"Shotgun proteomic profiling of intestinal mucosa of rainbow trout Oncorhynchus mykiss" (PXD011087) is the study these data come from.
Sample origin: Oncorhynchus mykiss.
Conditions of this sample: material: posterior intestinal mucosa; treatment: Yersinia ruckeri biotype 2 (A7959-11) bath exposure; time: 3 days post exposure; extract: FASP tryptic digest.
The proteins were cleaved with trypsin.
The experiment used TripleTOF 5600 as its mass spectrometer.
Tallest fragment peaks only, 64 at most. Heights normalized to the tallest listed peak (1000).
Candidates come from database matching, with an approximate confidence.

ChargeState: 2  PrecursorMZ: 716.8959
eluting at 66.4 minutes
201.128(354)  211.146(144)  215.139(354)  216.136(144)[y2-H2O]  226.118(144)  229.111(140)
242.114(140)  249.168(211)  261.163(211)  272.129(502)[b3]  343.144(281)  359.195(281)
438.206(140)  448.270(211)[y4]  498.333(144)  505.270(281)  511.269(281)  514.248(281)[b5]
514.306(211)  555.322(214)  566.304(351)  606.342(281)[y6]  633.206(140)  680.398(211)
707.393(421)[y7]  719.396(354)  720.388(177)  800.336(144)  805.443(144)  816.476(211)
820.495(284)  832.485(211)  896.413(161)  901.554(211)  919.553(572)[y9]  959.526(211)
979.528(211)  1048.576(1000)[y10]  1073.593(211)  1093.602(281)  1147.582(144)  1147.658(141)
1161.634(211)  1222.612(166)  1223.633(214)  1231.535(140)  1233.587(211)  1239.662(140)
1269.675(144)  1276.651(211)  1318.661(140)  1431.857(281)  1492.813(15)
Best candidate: GVDLEVLTSATLSK
Assignment confidence: highly likely
Other candidates: none in contention
PTMs: none
Theoretical neutral mass: 1431.7821 Da
Intensity explained: 27%
Cleavages seen: 6 of 13
Residues whose order the peaks leave open: G1-D3, V6-L7, S9-A10, T11-K14